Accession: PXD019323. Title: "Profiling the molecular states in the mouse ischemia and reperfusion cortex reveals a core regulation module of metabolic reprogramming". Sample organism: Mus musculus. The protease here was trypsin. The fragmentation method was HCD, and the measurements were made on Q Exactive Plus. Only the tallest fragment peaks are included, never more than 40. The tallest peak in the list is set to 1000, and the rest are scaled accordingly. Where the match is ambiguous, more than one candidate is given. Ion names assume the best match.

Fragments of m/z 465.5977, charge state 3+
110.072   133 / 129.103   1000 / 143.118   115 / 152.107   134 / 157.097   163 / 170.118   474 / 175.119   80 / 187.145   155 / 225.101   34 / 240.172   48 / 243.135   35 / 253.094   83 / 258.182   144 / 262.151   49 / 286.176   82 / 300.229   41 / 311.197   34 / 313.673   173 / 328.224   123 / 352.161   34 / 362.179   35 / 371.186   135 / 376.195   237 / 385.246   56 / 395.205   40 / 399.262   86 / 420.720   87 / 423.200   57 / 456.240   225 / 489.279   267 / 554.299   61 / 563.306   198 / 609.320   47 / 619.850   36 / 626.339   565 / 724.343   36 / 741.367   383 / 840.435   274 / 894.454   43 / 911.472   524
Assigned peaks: 175.119 -> y1 +R, 262.151 -> y2 +S, 376.195 -> y3 +N, 489.279 -> y4 +I, 626.339 -> y5 +H, 313.673 -> y5²⁺, 741.367 -> y6 +D, 371.186 -> y6²⁺, 840.435 -> y7 +V, 420.720 -> y7²⁺, 911.472 -> y8 +A, 456.240 -> y8²⁺, 563.306 -> y9²⁺ +K[hydroxyisobutyryl], 619.850 -> y10²⁺ +L, 157.097 -> b2 +GV, 724.343 -> y6-NH3, 362.179 -> y6-H2O²⁺, 554.299 -> y9-H2O²⁺, 129.103 -> a2, 225.101 -> int. DH-CO, 253.094 -> int. DH, 258.182 -> int. K[hydroxyisobutyryl]A-CO, 286.176 -> int. K[hydroxyisobutyryl]A, 300.229 -> int. LK[hydroxyisobutyryl]-CO, 328.224 -> int. LK[hydroxyisobutyryl], 352.161 -> int. VDH, 385.246 -> int. K[hydroxyisobutyryl]AV, 399.262 -> int. LK[hydroxyisobutyryl]A, 423.200 -> int. AVDH, 110.072 -> Imm-H
Hits:
  GVLK[hydroxyisobutyryl]AVDHINSR, probability 0.90
PTMs: hydroxyisobutyrylation on K4
Mass error: +2.5 ppm
Share of listed intensity explained: 83%
From protein: Gamma-enolase (Eno2, P17183)
Taxon: Mus musculus
Neutral mass: 1393.771 Da
Residues whose order the peaks leave open: G1-V2